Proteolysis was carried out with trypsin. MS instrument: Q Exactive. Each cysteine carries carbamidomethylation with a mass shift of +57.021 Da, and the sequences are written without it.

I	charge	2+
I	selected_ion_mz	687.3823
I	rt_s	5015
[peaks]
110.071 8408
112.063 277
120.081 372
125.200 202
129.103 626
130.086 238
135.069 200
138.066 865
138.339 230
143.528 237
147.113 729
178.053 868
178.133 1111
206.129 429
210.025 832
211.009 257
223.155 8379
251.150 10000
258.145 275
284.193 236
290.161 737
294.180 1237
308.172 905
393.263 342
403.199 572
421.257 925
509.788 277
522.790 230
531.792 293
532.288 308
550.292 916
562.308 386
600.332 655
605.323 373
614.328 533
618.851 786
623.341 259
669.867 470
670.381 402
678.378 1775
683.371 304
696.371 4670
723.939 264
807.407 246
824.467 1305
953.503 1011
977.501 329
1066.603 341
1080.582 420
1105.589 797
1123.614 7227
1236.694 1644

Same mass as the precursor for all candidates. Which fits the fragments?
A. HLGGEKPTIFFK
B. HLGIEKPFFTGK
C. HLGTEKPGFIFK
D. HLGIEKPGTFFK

Candidate D: HLGIEKPGTFFK. b and y ions matched: 11 for A, 14 for B, 11 for C and 16 for D.

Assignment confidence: 99%
Marked peaks: 110.071: Imm-H, 120.081: Imm-F, 129.103: y1-H2O, 130.086: y1-NH3, 147.113: y1, 223.155: a2, 251.150: b2, 258.145: internal EK, 290.161: b3-H2O, 294.180: y2, 308.172: b3, 393.263: a4, 403.199: internal PGTF, 421.257: b4, 531.792: b10-H2O(2+), 532.288: b5-H2O, 550.292: b5, 562.308: y10(2+), 605.323: b11-H2O(2+), 614.328: b11(2+), 618.851: y11(2+), 678.378: parent-H2O(2+), 696.371: y6, 824.467: y7, 953.503: y8, 1066.603: y9, 1080.582: b10, 1105.589: y10-H2O, 1123.614: y10, 1236.694: y11